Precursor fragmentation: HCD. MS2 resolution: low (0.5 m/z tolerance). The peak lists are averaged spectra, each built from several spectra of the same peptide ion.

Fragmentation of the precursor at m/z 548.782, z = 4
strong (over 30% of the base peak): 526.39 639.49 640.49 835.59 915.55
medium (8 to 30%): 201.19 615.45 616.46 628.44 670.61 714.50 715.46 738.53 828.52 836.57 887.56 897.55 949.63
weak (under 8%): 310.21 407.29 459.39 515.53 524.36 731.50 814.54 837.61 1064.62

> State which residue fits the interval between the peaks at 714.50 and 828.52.
It works out to 114.02, which fits asparagine (N) (residue mass 114.04).

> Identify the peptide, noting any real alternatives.
SIEREVNSVNDNPVIDVHR
Conf.: high, 99%
Runners-up: none found

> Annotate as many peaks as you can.
526.39,y4
639.49,y5
738.53,y6
835.59,y7
949.63,y8
1064.62,y9
201.19,b2
615.45,b5
714.50,b6
828.52,b7
915.55,b8
897.55,b8-H2O
670.61,b12-H2O++
887.56,a8
616.46,b5 iso1
640.49,y5 iso1
836.57,y7 iso1